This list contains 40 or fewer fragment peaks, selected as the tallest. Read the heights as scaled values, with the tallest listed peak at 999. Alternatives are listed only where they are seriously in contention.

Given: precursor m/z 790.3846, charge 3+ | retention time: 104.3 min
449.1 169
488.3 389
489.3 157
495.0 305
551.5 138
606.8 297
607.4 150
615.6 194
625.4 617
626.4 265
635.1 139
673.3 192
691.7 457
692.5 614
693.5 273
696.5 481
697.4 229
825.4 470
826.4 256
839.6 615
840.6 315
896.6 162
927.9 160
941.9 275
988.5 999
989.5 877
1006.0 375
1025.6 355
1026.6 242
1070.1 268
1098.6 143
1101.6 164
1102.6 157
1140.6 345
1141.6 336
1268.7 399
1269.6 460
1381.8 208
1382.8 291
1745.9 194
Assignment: [TMT6plex]-YLGEFGEDQIYEAHQQGR
How sure: near certain, 99%
Theoretical neutral mass: 2368.1287 Da | Intensity explained: 71% | Bonds covered: 10 of 17 | Protein: Marginal zone B- and B1-cell-specific protein (MZB1, Q8WU39) | Species: Homo sapiens | Specificity: one end was not made by the enzyme | Order not fixed by the main ion series: Y1-E4, F5-G6, Q15-R18
Annotated peaks:
449.1,y11(3+) or b6(2+)
488.3,y4
489.3,y4 isotope
495.0,y8(2+)
551.5,y9(2+)
607.4,y5-H2O
615.6,y10(2+)
625.4,y5
626.4,y5 isotope
635.1,b9(2+)
673.3,y11(2+)
691.7,b10(2+)
692.5,b4
693.5,b4 isotope
696.5,y6
697.4,y6 isotope
825.4,y7
826.4,y7 isotope
839.6,y14(2+) or b5
896.6,b6
941.9,b14(2+)
988.5,y8
1025.6,b7
1026.6,b7 isotope
1101.6,y9
1140.6,b8
1268.7,b9
1381.8,b10

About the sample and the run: The sample comes from Homo sapiens. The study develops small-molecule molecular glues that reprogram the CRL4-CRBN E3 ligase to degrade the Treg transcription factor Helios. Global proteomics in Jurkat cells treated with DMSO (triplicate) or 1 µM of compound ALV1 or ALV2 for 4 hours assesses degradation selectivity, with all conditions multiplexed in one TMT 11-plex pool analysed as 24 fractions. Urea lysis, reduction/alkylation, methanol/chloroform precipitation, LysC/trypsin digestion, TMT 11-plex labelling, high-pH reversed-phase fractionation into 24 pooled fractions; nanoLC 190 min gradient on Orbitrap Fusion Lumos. Recorded for this sample: run type: fraction series; strain: Jurkat; material: cells; health: T-cell acute lymphoblastic leukemia cell line; time: 4 hours; tmt channels: vehicle (DMSO) x3, ALV1 1 µM, ALV2 1 µM; fraction: 13. Protein digestion was performed with trypsin. MS/MS on Orbitrap Fusion Lumos, fragmentation by CID. Expect fragment mass errors of up to 0.5 m/z.